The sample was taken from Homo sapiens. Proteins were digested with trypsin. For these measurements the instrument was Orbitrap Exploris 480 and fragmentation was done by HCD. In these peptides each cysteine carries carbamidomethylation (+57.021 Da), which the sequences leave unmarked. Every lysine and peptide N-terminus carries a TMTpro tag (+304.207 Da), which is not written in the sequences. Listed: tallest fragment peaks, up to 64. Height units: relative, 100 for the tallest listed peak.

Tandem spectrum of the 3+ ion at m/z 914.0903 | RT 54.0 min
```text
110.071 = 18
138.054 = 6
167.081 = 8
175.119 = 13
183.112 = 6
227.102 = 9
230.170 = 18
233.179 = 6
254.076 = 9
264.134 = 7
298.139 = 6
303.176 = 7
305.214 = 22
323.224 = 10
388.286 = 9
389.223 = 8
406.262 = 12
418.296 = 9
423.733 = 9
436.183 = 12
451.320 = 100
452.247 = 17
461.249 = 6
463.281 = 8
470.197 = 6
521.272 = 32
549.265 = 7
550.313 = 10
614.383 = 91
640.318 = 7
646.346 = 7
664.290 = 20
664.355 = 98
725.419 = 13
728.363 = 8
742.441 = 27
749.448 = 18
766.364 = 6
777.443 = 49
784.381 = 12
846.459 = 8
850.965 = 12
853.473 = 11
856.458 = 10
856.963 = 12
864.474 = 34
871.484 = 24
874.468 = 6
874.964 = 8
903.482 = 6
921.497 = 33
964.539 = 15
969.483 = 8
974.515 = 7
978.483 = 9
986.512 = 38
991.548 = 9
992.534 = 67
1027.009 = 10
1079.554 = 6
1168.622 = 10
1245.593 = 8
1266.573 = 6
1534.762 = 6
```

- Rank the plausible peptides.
  TGSNISGASS[+79.9663]DIS[+79.9663]LDEQYK
Conf.: 90%
Other possibilities: TGSNISGAS[+79.9663]SDIS[+79.9663]LDEQYK (5%)
The doubt is over which residue is modified.

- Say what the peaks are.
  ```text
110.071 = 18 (?)
138.054 = 6 (?)
167.081 = 8 (?)
175.119 = 13 (?)
183.112 = 6 (?)
227.102 = 9 (?)
230.170 = 18 (?)
233.179 = 6 (?)
254.076 = 9 (?)
264.134 = 7 (?)
298.139 = 6 (?)
303.176 = 7 (?)
305.214 = 22 (whole tag)
323.224 = 10 (?)
388.286 = 9 (?)
389.223 = 8 (?)
406.262 = 12 (b1)
418.296 = 9 (?)
423.733 = 9 (?)
436.183 = 12 (?)
451.320 = 100 (y1)
452.247 = 17 (?)
461.249 = 6 (?)
463.281 = 8 (b2)
470.197 = 6 (?)
521.272 = 32 (?)
549.265 = 7 (?)
550.313 = 10 (b3)
614.383 = 91 (y2)
640.318 = 7 (?)
646.346 = 7 (b4-H2O)
664.290 = 20 (?)
664.355 = 98 (b4)
725.419 = 13 (y3-NH3)
728.363 = 8 (?)
742.441 = 27 (y3)
749.448 = 18 (a5)
766.364 = 6 (?)
777.443 = 49 (b5)
784.381 = 12 (?)
846.459 = 8 (b6-H2O)
850.965 = 12 (?)
853.473 = 11 (y4-H2O)
856.458 = 10 (?)
856.963 = 12 (?)
864.474 = 34 (b6)
871.484 = 24 (y4)
874.468 = 6 (?)
874.964 = 8 (?)
903.482 = 6 (b7-H2O)
921.497 = 33 (b7)
964.539 = 15 (a8)
969.483 = 8 (y5-NH3)
974.515 = 7 (b8-H2O)
978.483 = 9 (?)
986.512 = 38 (y5)
991.548 = 9 (?)
992.534 = 67 (b8)
1027.009 = 10 (?)
1079.554 = 6 (b9)
1168.622 = 10 (y7-H3PO4)
1245.593 = 8 (?)
1266.573 = 6 (?)
1534.762 = 6 (?)
```

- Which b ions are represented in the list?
  b1, b2, b3, b4, b5, b6, b7, b8 and b9.

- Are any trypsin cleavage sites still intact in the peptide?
  None present.

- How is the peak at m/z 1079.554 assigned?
  At m/z 1079.554 the ion is b9, which denotes the first 9 residues (TGSNISGAS), charge 1+.